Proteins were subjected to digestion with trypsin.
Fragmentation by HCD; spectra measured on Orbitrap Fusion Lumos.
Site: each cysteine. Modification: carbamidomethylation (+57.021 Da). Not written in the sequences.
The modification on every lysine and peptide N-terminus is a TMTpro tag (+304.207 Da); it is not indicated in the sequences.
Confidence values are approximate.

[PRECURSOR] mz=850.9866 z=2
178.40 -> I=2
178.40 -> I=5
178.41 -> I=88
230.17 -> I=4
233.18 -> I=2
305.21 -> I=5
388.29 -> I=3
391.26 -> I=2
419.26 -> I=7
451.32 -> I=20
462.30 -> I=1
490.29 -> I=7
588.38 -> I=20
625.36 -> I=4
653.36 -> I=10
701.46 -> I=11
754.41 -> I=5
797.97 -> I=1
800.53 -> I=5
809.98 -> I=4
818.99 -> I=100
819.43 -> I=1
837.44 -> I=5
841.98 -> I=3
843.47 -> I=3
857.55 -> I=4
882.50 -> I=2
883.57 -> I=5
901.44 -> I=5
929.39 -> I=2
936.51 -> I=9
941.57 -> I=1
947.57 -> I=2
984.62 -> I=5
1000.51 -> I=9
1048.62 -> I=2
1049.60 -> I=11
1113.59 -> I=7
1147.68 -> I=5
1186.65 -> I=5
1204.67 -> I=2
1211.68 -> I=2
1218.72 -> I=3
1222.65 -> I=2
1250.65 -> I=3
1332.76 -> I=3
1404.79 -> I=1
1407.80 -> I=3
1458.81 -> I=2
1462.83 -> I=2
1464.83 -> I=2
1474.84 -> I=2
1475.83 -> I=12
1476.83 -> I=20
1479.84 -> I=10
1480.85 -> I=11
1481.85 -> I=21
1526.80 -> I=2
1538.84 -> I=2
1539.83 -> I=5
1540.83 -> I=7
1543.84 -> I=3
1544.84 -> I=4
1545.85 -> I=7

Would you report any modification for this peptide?
Yes. What should be reported: oxidation on M5.

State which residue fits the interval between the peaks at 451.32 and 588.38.
A gap of 137.06 fits histidine (H), residue mass 137.06.

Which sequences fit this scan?
1. NAYTM[Oxidation]VLHK | 0.99

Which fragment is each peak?
precursor-CH4SO++ at 818.99; y2 at 588.38; y1 at 451.32; b7-CH4SO at 1049.60; y3 at 701.46; b3 at 653.36; b6-CH4SO at 936.51; b6 at 1000.51; b7 at 1113.59; b1 at 419.26; b2 at 490.29; b5-CH4SO at 837.44; y5-CH4SO at 883.57; y4 at 800.53; b4 at 754.41; b8-CH4SO at 1186.65; y6-CH4SO at 984.62; y7-CH4SO at 1147.68; b5 at 901.44; intact tag at 305.21; a3 at 625.36; y8-CH4SO at 1218.72; b8 at 1250.65; precursor-H2O++ at 841.98; y6 at 1048.62; y7 at 1211.68; y5 at 947.57; a8 at 1222.65; a1 at 391.26; a2 at 462.30

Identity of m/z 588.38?
The m/z 588.38 peak is y2, meaning the last 2 residues (HK), charge 1+.